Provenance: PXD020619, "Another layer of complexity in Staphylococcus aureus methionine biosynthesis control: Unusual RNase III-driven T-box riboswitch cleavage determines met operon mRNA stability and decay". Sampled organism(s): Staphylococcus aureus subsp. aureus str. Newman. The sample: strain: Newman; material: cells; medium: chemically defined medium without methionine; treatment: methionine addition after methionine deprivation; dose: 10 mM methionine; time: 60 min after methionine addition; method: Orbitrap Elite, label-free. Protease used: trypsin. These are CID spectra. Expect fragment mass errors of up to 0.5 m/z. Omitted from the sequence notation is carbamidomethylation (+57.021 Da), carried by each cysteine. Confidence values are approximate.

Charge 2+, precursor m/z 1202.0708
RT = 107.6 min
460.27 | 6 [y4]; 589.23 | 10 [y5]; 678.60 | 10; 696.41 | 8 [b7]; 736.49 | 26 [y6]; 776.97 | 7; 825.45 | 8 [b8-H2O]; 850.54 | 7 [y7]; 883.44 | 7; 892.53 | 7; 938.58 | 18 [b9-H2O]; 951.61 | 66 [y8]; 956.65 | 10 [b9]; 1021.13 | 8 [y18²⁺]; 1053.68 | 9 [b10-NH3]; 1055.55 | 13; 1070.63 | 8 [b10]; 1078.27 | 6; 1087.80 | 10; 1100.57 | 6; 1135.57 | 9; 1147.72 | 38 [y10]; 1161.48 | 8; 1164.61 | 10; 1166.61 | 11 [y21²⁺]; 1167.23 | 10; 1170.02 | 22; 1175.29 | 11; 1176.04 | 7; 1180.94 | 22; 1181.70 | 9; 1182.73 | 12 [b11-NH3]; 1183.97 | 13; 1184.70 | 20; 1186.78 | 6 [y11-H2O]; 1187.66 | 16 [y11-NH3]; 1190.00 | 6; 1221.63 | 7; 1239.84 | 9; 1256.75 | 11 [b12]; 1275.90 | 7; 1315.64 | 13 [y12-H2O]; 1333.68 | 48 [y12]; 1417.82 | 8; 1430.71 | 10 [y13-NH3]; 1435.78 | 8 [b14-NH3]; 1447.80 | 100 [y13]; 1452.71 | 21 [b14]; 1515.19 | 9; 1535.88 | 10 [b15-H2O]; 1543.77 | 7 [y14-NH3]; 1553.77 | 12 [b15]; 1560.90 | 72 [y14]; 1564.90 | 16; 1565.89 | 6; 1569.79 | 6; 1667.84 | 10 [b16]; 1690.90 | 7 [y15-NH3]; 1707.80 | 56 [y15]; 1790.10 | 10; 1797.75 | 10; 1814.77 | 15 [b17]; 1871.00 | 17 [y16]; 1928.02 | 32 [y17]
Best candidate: AGSM(ox)IGYFLNEGPVTNFEQANK
ID confidence: 99%
Mods: oxidation on M4
Calculated monoisotopic mass: 2402.1213 Da
Precursor error: +2.4 ppm
Explained intensity: 70%
Bond coverage: 14 of 21
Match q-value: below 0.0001
Protein: Glutamate-1-semialdehyde 2,1-aminomutase 1 (hemL1, A6QHK1)
Position in protein: 352-373
Residues whose order the peaks leave open: G2-M4, E11-G12, P13-V14, Q19-K22